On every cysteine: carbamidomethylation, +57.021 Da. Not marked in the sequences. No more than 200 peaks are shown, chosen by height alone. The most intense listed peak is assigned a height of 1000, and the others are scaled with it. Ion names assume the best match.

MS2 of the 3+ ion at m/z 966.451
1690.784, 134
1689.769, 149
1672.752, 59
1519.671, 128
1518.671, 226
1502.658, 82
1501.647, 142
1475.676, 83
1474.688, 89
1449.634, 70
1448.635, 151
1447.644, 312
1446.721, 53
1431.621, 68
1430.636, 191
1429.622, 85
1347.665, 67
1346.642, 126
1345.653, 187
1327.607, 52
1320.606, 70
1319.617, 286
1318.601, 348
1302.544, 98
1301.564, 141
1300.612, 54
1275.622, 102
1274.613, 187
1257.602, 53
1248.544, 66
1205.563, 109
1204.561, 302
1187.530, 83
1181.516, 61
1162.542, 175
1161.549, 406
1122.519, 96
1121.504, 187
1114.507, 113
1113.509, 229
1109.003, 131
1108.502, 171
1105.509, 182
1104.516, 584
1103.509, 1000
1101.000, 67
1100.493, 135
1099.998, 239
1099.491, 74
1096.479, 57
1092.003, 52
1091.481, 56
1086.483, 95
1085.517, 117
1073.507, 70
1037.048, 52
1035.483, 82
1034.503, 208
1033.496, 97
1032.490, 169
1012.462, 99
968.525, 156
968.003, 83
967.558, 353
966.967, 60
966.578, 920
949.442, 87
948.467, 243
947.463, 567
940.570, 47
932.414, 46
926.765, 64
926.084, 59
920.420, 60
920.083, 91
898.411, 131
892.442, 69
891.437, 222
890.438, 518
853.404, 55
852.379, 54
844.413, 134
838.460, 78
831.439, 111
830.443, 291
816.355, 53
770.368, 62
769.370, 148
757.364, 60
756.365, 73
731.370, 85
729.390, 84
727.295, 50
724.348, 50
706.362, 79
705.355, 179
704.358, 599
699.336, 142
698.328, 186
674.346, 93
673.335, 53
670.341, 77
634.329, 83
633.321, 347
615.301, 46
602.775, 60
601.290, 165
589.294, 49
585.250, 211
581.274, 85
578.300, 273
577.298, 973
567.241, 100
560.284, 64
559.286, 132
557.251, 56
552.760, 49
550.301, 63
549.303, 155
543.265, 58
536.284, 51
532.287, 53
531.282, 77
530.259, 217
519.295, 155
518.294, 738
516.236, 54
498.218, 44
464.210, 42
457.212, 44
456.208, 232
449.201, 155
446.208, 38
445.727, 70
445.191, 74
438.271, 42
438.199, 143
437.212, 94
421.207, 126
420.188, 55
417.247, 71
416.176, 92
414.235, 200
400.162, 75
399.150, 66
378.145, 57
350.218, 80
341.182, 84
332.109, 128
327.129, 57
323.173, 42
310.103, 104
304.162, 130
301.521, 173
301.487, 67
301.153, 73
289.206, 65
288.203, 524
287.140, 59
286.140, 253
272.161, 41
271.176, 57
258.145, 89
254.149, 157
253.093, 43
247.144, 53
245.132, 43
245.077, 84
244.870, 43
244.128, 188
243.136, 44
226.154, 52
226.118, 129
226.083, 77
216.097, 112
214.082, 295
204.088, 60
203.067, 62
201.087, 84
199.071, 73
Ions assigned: nothing assigned
Potential peptides: unassigned

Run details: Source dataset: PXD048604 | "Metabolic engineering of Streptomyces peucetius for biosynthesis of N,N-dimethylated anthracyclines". The sample was taken from Streptomyces peucetius subsp. caesius. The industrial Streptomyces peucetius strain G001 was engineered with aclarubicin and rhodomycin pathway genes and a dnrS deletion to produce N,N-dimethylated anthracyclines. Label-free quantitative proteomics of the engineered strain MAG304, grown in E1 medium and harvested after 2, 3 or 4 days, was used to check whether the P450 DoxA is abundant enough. Digested with trypsin. Acquired on Q Exactive HF with HCD.